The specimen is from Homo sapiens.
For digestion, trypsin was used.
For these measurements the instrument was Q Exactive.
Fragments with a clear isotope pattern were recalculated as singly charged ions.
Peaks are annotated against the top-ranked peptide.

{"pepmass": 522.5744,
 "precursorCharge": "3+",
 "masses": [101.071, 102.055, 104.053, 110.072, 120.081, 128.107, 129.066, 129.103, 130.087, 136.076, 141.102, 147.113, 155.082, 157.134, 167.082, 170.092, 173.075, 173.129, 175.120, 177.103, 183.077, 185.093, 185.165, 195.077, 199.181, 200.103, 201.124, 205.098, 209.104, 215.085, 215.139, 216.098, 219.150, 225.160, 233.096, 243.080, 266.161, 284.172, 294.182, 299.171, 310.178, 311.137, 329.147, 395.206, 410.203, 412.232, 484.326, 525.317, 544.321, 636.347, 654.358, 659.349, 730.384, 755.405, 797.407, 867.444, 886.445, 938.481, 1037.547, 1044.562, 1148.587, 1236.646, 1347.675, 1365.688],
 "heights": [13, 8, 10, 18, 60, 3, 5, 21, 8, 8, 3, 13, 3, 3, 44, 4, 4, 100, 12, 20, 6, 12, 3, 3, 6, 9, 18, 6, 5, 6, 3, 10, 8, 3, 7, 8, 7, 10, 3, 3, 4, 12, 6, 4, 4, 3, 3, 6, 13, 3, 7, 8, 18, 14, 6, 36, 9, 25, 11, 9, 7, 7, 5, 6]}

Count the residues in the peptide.
13 residues in total.

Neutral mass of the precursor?
1564.701 Da. Working: subtract the proton mass 1.00728 from the m/z, then multiply by 3.

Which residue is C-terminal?
It is lysine (K).

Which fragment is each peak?
  147.113 y1 +K
  284.172 y2 +H
  412.232 y3 +Q
  525.317 y4 +I
  654.358 y5 +E
  755.405 y6 +T
  886.445 y7 +M
  129.103 y1-H2O
  130.087 y1-NH3
  266.161 y2-H2O
  395.206 y3-NH3
  636.347 y5-H2O
  243.080 b2-H2O
  102.055 a1
  233.096 a2
  101.071 imm(Q)
  104.053 imm(M)
  110.072 imm(H)
  120.081 imm(F)

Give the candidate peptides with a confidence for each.
EMGFTNMTEIQHK (secure, 99%)

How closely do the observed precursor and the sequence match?
The m/z should be 522.5744 in theory, so the error is 0.0 ppm.

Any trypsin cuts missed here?
No.